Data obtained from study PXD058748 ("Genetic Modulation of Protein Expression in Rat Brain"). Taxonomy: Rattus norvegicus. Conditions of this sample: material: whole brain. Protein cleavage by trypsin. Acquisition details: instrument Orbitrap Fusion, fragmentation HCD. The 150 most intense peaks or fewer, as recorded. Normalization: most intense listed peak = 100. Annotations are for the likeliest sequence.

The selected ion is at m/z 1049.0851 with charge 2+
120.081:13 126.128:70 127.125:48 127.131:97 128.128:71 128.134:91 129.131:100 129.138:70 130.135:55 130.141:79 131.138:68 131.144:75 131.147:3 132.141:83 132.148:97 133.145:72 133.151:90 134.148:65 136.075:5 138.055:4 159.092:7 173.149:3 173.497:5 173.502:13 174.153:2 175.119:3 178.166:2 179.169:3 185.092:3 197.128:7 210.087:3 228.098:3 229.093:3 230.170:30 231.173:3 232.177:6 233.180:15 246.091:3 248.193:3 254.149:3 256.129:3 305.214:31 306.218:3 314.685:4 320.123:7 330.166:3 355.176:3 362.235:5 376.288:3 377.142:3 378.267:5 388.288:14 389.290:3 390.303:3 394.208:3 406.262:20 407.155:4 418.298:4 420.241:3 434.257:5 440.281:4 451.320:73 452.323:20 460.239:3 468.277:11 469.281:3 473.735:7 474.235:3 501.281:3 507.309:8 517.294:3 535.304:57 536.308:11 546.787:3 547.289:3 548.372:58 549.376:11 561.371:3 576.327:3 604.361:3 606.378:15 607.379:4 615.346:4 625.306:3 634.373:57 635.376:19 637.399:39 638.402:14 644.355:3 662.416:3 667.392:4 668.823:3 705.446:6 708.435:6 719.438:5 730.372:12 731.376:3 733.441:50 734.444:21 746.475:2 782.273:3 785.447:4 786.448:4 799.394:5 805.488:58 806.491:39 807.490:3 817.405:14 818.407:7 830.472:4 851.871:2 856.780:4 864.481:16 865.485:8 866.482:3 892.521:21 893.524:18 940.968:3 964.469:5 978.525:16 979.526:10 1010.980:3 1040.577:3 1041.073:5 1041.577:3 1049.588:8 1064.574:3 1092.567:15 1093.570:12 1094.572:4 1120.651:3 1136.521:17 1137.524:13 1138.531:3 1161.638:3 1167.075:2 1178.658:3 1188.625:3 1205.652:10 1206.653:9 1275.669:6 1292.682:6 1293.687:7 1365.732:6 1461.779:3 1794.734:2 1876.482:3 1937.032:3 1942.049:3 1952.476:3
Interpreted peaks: 126.128 tag reporter, 127.125 tag reporter, 127.131 tag reporter, 128.128 tag reporter, 128.134 tag reporter, 129.131 tag reporter, 129.138 tag reporter, 130.135 tag reporter, 130.141 tag reporter, 131.138 tag reporter, 131.144 tag reporter, 131.147 tag reporter, 132.141 tag reporter, 132.148 tag reporter, 133.145 tag reporter, 133.151 tag reporter, 134.148 tag reporter, 159.092 W immonium, 185.092 internal-SP, 229.093 internal-NN, 246.091 internal-MN, 256.129 internal-SPA, 305.214 cleaved tag, 306.218 cleaved tag isotope, 355.176 internal-PAW, 378.267 a1, 406.262 b1, 451.320 y1, 452.323 y1 isotope, 507.309 a2, 517.294 b2-H2O, 535.304 b2, 536.308 b2 isotope, 606.378 a3, 607.379 a3 isotope, 634.373 b3, 635.376 b3 isotope, 637.399 y2, 638.402 y2 isotope, 705.446 a4, 708.435 y3, 733.441 b4, 734.444 b4 isotope, 805.488 y4, 806.491 y4 isotope, 807.490 y4 2nd isotope, 864.481 b5, 865.485 b5 isotope, 866.482 b5 2nd isotope, 892.521 y5, 893.524 y5 isotope, 978.525 b6, 979.526 b6 isotope, 1040.577 parent-NH3++, 1041.073 parent-NH3++ isotope, 1041.577 parent-NH3++ 2nd isotope, 1064.574 a7, 1092.567 b7, 1093.570 b7 isotope, 1094.572 b7 2nd isotope, 1188.625 b8-NH3, 1205.652 b8, 1206.653 b8 isotope, 1292.682 b9, 1293.687 b9 isotope
Shortlist:
* [TMTpro]-TEVVMNNLSPAWK[TMTpro] | 0.99
Mods: a TMTpro tag on the N-terminus and a TMTpro tag on K13 | Formula: C82[13C]14H155N19[15N]4O26S | Monoisotopic mass: 2096.1585 Da | Error: -1.4 ppm | Explained intensity: 80% | Cleavages seen: 12 of 12 | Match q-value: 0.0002 | Source protein: Copine 4 (Cpne4, A0ABK0LVU1) | Location: 214-226 | Protein's organism: Rattus norvegicus | Observed mass: 2096.156 Da | Order not fixed by the main ion series: none